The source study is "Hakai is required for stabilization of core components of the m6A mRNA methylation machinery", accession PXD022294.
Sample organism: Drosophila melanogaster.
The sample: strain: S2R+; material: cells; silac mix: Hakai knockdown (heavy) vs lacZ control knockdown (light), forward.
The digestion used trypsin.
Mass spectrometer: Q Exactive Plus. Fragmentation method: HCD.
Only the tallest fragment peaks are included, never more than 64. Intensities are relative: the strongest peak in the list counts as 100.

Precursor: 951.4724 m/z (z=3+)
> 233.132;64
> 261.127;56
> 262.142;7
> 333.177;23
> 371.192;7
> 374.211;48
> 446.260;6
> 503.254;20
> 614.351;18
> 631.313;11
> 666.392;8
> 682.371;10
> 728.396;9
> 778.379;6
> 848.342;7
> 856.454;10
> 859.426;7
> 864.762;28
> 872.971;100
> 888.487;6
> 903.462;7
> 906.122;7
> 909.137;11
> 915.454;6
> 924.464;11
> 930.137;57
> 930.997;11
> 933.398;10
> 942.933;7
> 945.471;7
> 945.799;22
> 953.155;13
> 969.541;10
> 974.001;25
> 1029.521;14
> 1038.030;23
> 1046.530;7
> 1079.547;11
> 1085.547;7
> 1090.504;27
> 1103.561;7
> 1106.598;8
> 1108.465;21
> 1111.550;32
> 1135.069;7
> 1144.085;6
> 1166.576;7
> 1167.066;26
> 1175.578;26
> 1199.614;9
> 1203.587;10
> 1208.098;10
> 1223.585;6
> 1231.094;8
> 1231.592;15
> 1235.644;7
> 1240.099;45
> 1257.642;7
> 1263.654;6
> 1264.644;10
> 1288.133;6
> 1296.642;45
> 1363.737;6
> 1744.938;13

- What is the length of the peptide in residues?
  25 amino acid residues.

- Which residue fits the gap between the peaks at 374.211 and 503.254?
  With a residue mass of 129.043, glutamate (E) matches the gap of 129.043.

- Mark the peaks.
  - a2, 233.13
- b2, 261.13
- y2, 262.14
- y3, 333.18
- internal LEQ, 371.19
- b3, 374.21
- y4, 446.26
- b4, 503.25
- y6, 614.35
- b5, 631.31
- y12 2+, 682.37
- y7, 728.40
- y8, 856.45
- y23 3+, 864.76
- y16 2+, 872.97
- precursor-CH4SO 3+, 930.14
- precursor-H2O 3+, 945.47
- precursor-NH3 3+, 945.80
- y9, 969.54
- y18 2+, 974.00
- y19-NH3 2+, 1029.52
- y19 2+, 1038.03
- y20-CH4SO 2+, 1079.55
- y10, 1106.60
- b9, 1108.47
- y20 2+, 1111.55
- y21-H2O 2+, 1166.58
- y21-NH3 2+, 1167.07
- y21 2+, 1175.58
- y22-CH4SO 2+, 1208.10
- y22-H2O 2+, 1231.09
- y22-NH3 2+, 1231.59
- y11, 1235.64
- y22 2+, 1240.10
- y23-CH4SO 2+, 1264.64
- y23-NH3 2+, 1288.13
- y23 2+, 1296.64
- y12, 1363.74
- y16, 1744.94

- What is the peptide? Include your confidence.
  M[+15.9949]ILEQM[+15.9949]QSDPNAVKEHLQNPAIADK [99%]